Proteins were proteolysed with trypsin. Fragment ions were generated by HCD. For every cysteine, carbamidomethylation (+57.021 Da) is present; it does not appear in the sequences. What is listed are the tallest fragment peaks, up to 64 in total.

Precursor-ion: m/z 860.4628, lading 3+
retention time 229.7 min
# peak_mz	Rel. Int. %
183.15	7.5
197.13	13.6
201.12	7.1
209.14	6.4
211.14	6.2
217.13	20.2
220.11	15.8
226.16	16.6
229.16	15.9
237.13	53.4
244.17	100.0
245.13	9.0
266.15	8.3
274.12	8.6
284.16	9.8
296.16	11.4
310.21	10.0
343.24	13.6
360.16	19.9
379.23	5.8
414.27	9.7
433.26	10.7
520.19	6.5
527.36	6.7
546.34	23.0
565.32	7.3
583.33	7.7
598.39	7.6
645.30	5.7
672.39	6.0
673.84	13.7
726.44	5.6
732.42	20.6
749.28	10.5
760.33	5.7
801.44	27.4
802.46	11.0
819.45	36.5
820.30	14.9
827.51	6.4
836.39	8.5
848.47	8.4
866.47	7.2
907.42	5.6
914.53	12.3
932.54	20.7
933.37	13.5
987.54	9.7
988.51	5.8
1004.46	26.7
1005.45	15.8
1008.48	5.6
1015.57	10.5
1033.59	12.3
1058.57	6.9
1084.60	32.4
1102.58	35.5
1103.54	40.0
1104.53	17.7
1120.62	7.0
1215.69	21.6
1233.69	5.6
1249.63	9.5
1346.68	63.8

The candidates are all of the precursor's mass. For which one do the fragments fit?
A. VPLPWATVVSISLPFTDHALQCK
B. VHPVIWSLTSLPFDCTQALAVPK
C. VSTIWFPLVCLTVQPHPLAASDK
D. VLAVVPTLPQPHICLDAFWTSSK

B
How many b and y ions does each candidate match? 2 for A, 21 for B, 1 for C and 0 for D.

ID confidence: near certain
Peaks accounted for:
* 244.17 = y2
* 343.24 = y3
* 414.27 = y4
* 527.36 = y5
* 598.39 = y6
* 726.44 = y7
* 827.51 = y8
* 987.54 = y9
* 1249.63 = y11
* 1346.68 = y12
* 673.84 = y12^2+
* 237.13 = b2
* 433.26 = b4
* 217.13 = b4^2+
* 546.34 = b5
* 732.42 = b6
* 819.45 = b7
* 932.54 = b8
* 1033.59 = b9
* 1120.62 = b10
* 1233.69 = b11
* 226.16 = y2-H2O
* 801.44 = b7-H2O
* 914.53 = b8-H2O
* 1015.57 = b9-H2O
* 1102.58 = b10-H2O
* 1215.69 = b11-H2O
* 209.14 = a2
* 183.15 = internal-LP-CO
* 197.13 = internal-PV
* 201.12 = internal-SL
* 211.14 = internal-LP
* 245.13 = internal-PF
* 310.21 = internal-PVI
* 360.16 = internal-PFD
* 520.19 = internal-PFDC
* 583.33 = internal-PVIWS